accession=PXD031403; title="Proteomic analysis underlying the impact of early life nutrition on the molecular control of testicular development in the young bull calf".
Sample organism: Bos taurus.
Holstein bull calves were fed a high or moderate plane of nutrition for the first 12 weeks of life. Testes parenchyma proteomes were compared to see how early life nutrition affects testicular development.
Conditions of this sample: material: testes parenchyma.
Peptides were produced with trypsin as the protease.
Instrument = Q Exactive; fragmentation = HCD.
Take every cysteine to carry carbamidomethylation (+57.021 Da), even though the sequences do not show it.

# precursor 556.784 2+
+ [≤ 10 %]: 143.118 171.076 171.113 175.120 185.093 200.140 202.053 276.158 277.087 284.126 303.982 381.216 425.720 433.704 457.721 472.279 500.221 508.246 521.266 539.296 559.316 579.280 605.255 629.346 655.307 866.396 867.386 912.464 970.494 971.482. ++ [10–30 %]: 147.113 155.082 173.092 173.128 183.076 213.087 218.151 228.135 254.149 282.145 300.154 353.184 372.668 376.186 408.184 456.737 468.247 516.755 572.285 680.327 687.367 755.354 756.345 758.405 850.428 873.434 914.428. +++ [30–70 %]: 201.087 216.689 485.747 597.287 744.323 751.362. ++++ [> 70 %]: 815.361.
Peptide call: AAPDAGASPVEK (high)
Calculated monoisotopic mass: 1111.5510 Da | Share of listed intensity explained: 19% | Species: Bos taurus | Neutral mass: 1111.553 Da
Assigned peaks: 485.75 (y10²⁺) | 758.41 (y8) | 408.18 (b5-H2O) | 873.43 (y9) | 147.11 (y1) | 687.37 (y7) | 970.49 (y10) | 472.28 (y4) | 559.32 (y5) | 276.16 (y2) | 521.27 (y11²⁺)